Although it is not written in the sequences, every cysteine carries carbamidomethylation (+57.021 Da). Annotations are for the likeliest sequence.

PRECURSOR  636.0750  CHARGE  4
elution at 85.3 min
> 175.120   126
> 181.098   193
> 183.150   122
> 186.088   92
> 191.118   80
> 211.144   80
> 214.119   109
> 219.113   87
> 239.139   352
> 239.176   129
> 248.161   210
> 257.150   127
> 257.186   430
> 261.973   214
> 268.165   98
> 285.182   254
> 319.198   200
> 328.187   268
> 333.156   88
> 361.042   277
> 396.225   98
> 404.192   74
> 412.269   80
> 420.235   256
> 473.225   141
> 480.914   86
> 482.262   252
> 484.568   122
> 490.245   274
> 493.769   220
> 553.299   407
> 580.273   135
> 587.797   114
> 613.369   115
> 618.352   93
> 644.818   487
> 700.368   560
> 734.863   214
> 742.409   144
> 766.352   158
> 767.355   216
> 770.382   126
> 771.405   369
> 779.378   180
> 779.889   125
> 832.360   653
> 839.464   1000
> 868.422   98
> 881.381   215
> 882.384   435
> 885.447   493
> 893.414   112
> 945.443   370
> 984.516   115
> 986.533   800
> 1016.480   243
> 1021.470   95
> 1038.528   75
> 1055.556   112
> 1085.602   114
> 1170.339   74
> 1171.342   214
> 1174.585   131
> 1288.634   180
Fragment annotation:
- y2+, 248.161
- y3+, 319.198
- y4+, 482.262
- y5+, 553.299
- y6+, 700.368
- y7+, 771.405
- y8+, 885.447
- y9+, 984.516
- y10+, 1055.556
- b3+, 268.165
- b4+, 396.225
- b11+, 1174.585
- b11++, 587.797
- b12+, 1288.634
- b12++, 644.818
- y8-NH3+, 868.422
- y10-NH3+, 1038.528
- b14-H2O++, 734.863
- b15-H2O++, 770.382
- int NAF, 333.156
- int NAFA, 404.192
Proposed peptide: GPIQNLDDHLANPTAVNAFAYATK (prob. 99%)
Molecular formula: C113H173N31O36; Calculated monoisotopic mass: 2540.2660 Da; Cleavages seen: 13 of 23; Measured neutral mass: 2540.271 Da

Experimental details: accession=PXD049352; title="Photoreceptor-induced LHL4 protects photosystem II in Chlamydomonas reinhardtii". organism=Chlamydomonas reinhardtii. The study examines how the LHC-like protein LHL4, induced by UV-B and blue light photoreceptor signalling in Chlamydomonas reinhardtii, protects photosystem II under light stress. Crosslinking mass spectrometry was applied to LHL4-containing blue native gel bands from thylakoids to map its interaction with monomeric photosystem II core complexes. The protease here was trypsin. MS used: Orbitrap Exploris 480.